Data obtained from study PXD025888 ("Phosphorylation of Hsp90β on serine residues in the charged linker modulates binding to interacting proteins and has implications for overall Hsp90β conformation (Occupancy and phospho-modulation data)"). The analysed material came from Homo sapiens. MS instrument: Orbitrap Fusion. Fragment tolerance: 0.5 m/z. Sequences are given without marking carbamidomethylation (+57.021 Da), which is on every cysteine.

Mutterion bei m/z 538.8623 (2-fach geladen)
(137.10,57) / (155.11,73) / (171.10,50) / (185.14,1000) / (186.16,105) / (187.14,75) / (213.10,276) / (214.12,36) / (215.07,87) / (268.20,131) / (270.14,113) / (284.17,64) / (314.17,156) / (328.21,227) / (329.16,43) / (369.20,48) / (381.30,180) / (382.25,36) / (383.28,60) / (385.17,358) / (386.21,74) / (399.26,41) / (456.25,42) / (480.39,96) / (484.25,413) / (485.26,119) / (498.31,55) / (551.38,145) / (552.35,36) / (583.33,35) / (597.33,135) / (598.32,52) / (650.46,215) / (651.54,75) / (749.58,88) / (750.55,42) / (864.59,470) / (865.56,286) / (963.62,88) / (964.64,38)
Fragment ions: 137.10 y1-H2O+; 155.11 y1+; 185.14 a2+; 213.10 b2+; 268.20 y2+; 328.21 b3+; 381.30 y3+; 382.25 y3+ iso1; 399.26 a4+; 480.39 y4+; 498.31 a5+; 551.38 y5+; 552.35 y5+ iso1; 597.33 b6+; 598.32 b6+ iso1; 650.46 y6+; 651.54 y6+ iso1; 749.58 y7+; 750.55 y7+ iso1; 864.59 y8+; 865.56 y8+ iso1; 963.62 y9+; 964.64 y9+ iso1
Proposed peptide: LVDVVAVILK(+8.01) - near certain
Mods: a heavy SILAC label on K10
Molecular formula: C45[13C]6H93N9[15N]2O13
Calculated monoisotopic mass: 1075.7096 Da
Intensity explained: 67%
Backbone bonds with an ion: 9 of 9
Protein: Tubulin-specific chaperone D (TBCD, Q9BTW9)
Location: 437-446
Organism: Homo sapiens
Observed mass: 1075.710 Da
Order taken from the database: none